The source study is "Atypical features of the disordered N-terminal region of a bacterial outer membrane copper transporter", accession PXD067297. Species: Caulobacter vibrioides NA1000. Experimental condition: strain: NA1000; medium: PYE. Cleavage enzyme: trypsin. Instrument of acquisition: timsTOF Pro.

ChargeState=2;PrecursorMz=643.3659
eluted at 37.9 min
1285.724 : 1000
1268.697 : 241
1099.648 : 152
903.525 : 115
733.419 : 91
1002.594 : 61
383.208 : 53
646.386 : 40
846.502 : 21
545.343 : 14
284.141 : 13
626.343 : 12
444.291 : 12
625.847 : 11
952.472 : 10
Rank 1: WPVGLSTTVAVR
Probability: 99%
Modified residues: none | Monoisotopic mass: 1284.7190 Da | Explained intensity: 85% | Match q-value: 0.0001 | Protein match: Vitamin B12 receptor (CCNA_01826, A0A0H3C7I0) | Position in protein: 571-582 | Order taken from the database: V9-R12
Identified fragments: 284.141 b2, 383.208 b3, 444.291 y4, 545.343 y5, 646.386 y6, 733.419 y7, 846.502 y8, 903.525 y9, 1002.594 y10, 1099.648 y11, 1285.724 parent